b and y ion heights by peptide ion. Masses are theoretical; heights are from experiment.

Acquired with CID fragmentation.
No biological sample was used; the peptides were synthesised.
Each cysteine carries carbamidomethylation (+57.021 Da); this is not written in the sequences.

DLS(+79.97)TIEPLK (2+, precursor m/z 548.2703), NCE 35
229.118|1.00 = b2
243.650|0.04 = y4++
260.197|0.03 = y2
300.192|0.01 = y5++
350.716|0.02 = y6++
357.250|0.31 = y3
396.117|0.04 = b3
434.215|0.05 = y7++
486.292|0.25 = y4
490.757|0.54 = y8++
497.164|0.05 = b4
599.376|0.12 = y5
610.248|0.05 = b5
700.424|0.12 = y6
739.291|0.10 = b6
836.344|0.02 = b7
867.422|0.33 = y7
949.428|0.05 = b8

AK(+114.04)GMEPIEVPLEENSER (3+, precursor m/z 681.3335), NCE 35
314.182|0.01 = b2
364.673|0.02 = b6++
391.194|0.02 = y3
421.215|0.02 = b7++
485.737|0.15 = b8++
487.233|1.00 = y8++
502.244|0.03 = b4
505.237|0.04 = y4
535.271|0.59 = b9++
536.767|0.14 = y9++
583.797|0.05 = b10++
601.288|0.05 = y10++
631.287|0.09 = b5
634.279|0.08 = y5
640.339|0.09 = b11++
657.830|0.01 = y11++
704.861|0.08 = b12++
706.357|0.05 = y12++
728.340|0.02 = b6
763.322|0.10 = y6
769.382|0.05 = b13++
770.878|0.02 = y13++
826.403|0.03 = b14++
836.398|0.01 = y14++
841.424|0.07 = b7
864.909|0.01 = y15++
869.919|0.02 = b15++
876.406|0.05 = y7
934.441|0.02 = b16++
970.466|0.15 = b8
973.458|0.61 = y8
1069.535|0.31 = b9
1072.527|0.03 = y9
1201.570|0.02 = y10

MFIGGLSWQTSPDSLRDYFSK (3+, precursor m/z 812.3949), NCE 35
279.116|0.10 = b2
392.200|0.04 = b3
408.206|0.01 = y6++
449.222|0.01 = b4
506.243|0.03 = b5
508.264|0.02 = y8++
544.277|0.01 = y4
614.304|0.07 = y10++
619.327|0.04 = b6
657.820|0.06 = y11++
659.304|0.02 = y5
706.359|0.03 = b7
708.344|0.08 = y12++
772.373|0.08 = y13++
865.413|0.17 = y14++
892.439|0.02 = b8
908.929|0.38 = y15++
946.454|0.02 = b17++
965.471|0.10 = y16++
993.981|0.26 = y17++
1015.521|0.02 = y8
1020.497|0.02 = b9
1022.492|1.00 = y18++
1079.034|0.80 = y19++
1121.545|0.02 = b10
1130.548|0.04 = y9
1145.036|0.01 = b20++
1152.568|0.11 = y20++
1208.577|0.01 = b11

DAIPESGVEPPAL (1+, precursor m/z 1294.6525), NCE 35
397.245|0.42 = y4
526.251|0.05 = b5
682.377|0.02 = y7
769.373|0.15 = b8
898.452|0.65 = y9
995.504|1.00 = y10
1092.521|0.01 = b11
1108.589|0.06 = y11
1163.558|0.33 = b12
1179.626|0.02 = y12

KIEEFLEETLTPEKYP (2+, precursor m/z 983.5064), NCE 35
407.229|0.02 = y3
500.271|0.05 = b4
536.271|0.01 = y4
633.324|0.07 = y5
647.340|0.02 = b5
667.348|0.01 = b11++
734.372|0.04 = y6
760.424|0.04 = b6
844.443|0.04 = b14++
847.456|0.02 = y7
889.467|0.04 = b7
919.459|0.03 = y15++
925.975|1.00 = b15++
948.504|0.04 = y8
1018.509|0.04 = b8
1077.546|0.02 = y9
1119.557|0.03 = b9
1206.589|0.04 = y10
1232.641|0.11 = b10
1319.673|0.03 = y11
1333.689|0.31 = b11
1466.741|0.02 = y12
1559.784|0.04 = b13
1687.879|0.03 = b14
1724.827|0.02 = y14

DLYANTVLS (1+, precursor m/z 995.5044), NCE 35
463.219|0.01 = b4
533.293|0.03 = y5
577.262|0.04 = b5
604.330|0.04 = y6
678.309|0.16 = b6
767.393|0.04 = y7
777.378|0.87 = b7
890.462|1.00 = b8

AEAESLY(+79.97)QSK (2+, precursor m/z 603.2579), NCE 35
201.087|0.29 = b2
234.145|0.11 = y2
272.124|0.22 = b3
362.203|0.10 = y3
401.167|0.28 = b4
403.178|0.03 = y6++
467.700|0.05 = y7++
488.199|0.57 = b5
503.218|0.47 = y8++
567.739|0.18 = y9++
718.317|0.25 = y5
805.349|1.00 = y6
844.312|0.12 = b7
934.392|0.26 = y7
972.371|0.09 = b8
1005.429|0.55 = y8
1059.403|0.12 = b9

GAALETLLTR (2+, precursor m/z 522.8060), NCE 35
175.119|0.08 = y1
200.103|0.13 = b3
276.167|0.39 = y2
313.187|0.18 = b4
366.716|0.03 = y6++
389.251|0.41 = y3
423.258|0.06 = y7++
442.230|0.24 = b5
458.777|1.00 = y8++
494.295|0.07 = y9++
502.335|0.23 = y4
543.277|0.10 = b6
603.382|0.57 = y5
656.361|0.31 = b7
732.425|0.73 = y6
769.445|0.36 = b8
845.509|0.17 = y7
870.493|0.12 = b9
916.546|0.07 = y8

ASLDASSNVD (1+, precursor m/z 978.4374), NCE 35
387.187|0.01 = b4
458.225|0.02 = b5
521.220|0.04 = y5
545.257|0.03 = b6
592.257|0.02 = y6
632.289|0.03 = b7
707.284|0.03 = y7
746.332|0.11 = b8
820.368|0.02 = y8
845.400|1.00 = b9

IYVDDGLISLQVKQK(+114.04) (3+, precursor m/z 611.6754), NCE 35
261.156|0.01 = y1
277.155|0.08 = b2
372.722|0.01 = y5++
376.223|0.01 = b3
389.214|0.01 = y2
517.309|0.05 = y3
529.322|0.01 = y8++
616.378|0.01 = y4
671.888|0.02 = y11++
729.402|0.15 = y12++
744.436|0.03 = y5
776.383|0.01 = b7
778.936|1.00 = y13++
860.467|0.07 = y14++
889.467|0.01 = b8
944.552|0.02 = y7

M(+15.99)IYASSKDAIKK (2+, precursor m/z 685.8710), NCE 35
261.127|0.31 = b2
275.208|0.23 = y2
388.292|0.07 = y3
424.190|0.69 = b3
438.761|0.03 = y8++
456.710|0.01 = b8++
459.329|0.56 = y4
474.280|0.07 = y9++
492.229|0.02 = b9++
495.227|0.14 = b4
548.771|0.02 = b10++
555.811|0.90 = y10++
574.356|0.25 = y5
582.259|0.08 = b5
612.818|0.15 = b11++
669.291|0.07 = b6
702.451|0.10 = y6
789.483|0.29 = y7
797.386|0.06 = b7
876.515|0.82 = y8
912.413|0.49 = b8
947.552|0.85 = y9
983.450|0.20 = b9
1096.534|0.86 = b10
1110.615|1.00 = y10
1223.699|0.03 = y11
1224.629|0.28 = b11

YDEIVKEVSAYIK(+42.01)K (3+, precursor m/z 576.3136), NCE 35
279.098|0.28 = b2
297.186|0.08 = y4++
317.218|0.10 = y2
332.705|0.07 = y5++
376.221|0.23 = y6++
408.140|0.18 = b3
425.755|0.14 = y7++
430.302|0.52 = y3
439.219|0.19 = b7++
488.753|0.28 = b8++
490.277|0.04 = y8++
521.224|0.23 = b4
532.269|0.20 = b9++
554.324|0.46 = y9++
567.787|0.25 = b10++
593.366|0.86 = y4
603.858|0.71 = y10++
620.293|0.25 = b5
649.319|0.11 = b11++
660.400|0.54 = y11++
664.403|0.43 = y5
705.861|0.04 = b12++
724.922|0.97 = y12++
748.388|0.03 = b6
751.435|1.00 = y6
782.435|0.33 = y13++
790.914|0.17 = b13++
850.503|0.04 = y7
877.430|0.24 = b7
976.499|0.18 = b8
979.546|0.01 = y8
1063.531|0.09 = b9
1134.568|0.09 = b10

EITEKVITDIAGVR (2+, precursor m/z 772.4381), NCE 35
331.209|0.05 = y3
344.182|0.01 = b3
402.246|0.05 = y4
457.763|0.03 = b8++
473.224|0.05 = b4
515.330|0.40 = y5
536.330|0.11 = y10++
571.819|0.05 = b10++
601.319|0.11 = b5
630.357|0.17 = y6
651.375|0.32 = y12++
700.388|0.28 = b6
707.917|0.10 = y13++
731.405|0.48 = y7
813.472|0.13 = b7
844.489|1.00 = y8
914.519|0.05 = b8
943.557|0.85 = y9
1029.546|0.15 = b9
1071.652|0.23 = y10
1142.630|0.02 = b10
1200.695|0.06 = y11
1213.667|0.04 = b11
1301.742|0.05 = y12
1369.757|0.03 = b13